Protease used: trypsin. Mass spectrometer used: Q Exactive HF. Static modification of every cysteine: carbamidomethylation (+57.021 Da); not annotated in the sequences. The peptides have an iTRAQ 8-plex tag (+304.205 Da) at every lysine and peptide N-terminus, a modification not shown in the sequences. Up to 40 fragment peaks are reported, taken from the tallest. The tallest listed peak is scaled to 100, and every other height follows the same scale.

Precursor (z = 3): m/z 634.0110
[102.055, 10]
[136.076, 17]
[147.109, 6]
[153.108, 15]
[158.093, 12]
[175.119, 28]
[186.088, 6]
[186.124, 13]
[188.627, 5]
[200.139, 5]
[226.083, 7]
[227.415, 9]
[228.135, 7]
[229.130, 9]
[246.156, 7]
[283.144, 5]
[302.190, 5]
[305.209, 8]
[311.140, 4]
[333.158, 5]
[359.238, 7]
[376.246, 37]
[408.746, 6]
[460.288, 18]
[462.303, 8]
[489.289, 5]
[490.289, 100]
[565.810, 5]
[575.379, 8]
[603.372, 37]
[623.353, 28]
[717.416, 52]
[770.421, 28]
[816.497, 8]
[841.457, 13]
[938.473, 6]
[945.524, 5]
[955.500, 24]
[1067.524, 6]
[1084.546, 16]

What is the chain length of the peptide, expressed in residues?
Residues: 14.

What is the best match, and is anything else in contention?
ANINVENAFYTLAR 99%

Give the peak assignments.
  175.119 y1
  246.156 y2
  359.238 y3
  460.288 y4
  623.353 y5
  770.421 y6
  841.457 y7
  955.500 y8
  1084.546 y9
  376.246 b1
  490.289 b2
  603.372 b3
  717.416 b4
  816.497 b5
  945.524 b6
  158.093 y1-NH3
  229.130 y2-NH3
  938.473 y8-NH3
  1067.524 y9-NH3
  462.303 a2
  575.379 a3
  186.088 int(NA)
  200.139 int(NI-CO)
  228.135 int(NI)
  283.144 int(FY-CO)
  311.140 int(FY)
  333.158 int(NAF)
  102.055 imm. E
  136.076 imm. Y

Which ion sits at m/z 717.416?
The signal at m/z 717.416 is annotated b4: the first 4 residues (ANIN), charge 1+.

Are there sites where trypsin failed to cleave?
None present.

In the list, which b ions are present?
b1, b2, b3, b4, b5 and b6.